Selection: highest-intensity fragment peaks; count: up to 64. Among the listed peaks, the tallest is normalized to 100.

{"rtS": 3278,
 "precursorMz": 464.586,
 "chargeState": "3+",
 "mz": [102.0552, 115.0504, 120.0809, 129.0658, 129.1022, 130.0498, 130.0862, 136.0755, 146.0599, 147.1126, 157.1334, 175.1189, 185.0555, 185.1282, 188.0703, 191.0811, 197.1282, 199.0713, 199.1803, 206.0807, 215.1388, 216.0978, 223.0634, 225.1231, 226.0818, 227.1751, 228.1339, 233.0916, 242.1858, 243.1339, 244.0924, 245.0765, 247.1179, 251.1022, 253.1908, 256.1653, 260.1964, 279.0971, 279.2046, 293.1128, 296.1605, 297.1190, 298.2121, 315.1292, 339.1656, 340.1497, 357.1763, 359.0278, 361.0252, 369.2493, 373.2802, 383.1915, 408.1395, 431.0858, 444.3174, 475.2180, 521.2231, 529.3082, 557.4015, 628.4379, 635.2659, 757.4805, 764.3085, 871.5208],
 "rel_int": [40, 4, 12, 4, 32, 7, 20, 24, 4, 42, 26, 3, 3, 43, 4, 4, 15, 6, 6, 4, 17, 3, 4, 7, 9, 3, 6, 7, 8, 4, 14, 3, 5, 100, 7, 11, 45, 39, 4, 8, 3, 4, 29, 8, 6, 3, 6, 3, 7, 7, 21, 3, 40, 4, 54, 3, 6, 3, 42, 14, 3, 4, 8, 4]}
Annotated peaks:
147.1126	y1
260.1964	y2
373.2802	y3
444.3174	y4
557.4015	y5
279.2046	y5 2+
628.4379	y6
757.4805	y7
871.5208	y8
279.0971	b2
408.1395	b3
521.2231	b4
635.2659	b5
764.3085	b6
129.1022	y1-H2O
130.0862	y1-NH3
242.1858	y2-H2O
251.1022	a2
157.1334	AI-CO internal
185.1282	AI internal
199.1803	LL-CO internal
215.1388	EI-CO internal
216.0978	NE-CO internal
225.1231	EI-H2O internal
226.0818	NE-H2O internal
227.1751	LL internal
228.1339	IN internal
243.1339	EI internal
244.0924	NE internal
256.1653	AIA internal
293.1128	YE internal
297.1190	NEA-H2O internal
298.2121	IAL internal
315.1292	NEA internal
339.1656	EIN-H2O internal
357.1763	EIN internal
369.2493	AIAL internal
102.0552	immonium E
136.0755	immonium Y
Sequences that fit:
* DYEINEAIALLK, near certain, 99%
Modified residues: none
Explained intensity: 86%
Bonds covered: 10 of 11
From protein: Large ribosomal subunit protein uL1 (rplA, B6ENR6)
Protein's organism: Aliivibrio salmonicida
Measured neutral mass: 1390.736 Da
Residues the ladder does not order: D1-Y2

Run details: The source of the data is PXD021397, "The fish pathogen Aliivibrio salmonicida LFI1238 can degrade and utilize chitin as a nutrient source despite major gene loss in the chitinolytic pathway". The sample was sourced from Aliivibrio salmonicida LFI1238. Sample conditions: strain: LFI1238; medium: minimal medium with 1% beta-chitin as sole carbon source; time: mid-exponential phase. Protease used: trypsin. For these measurements the instrument was Q Exactive and fragmentation was done by HCD.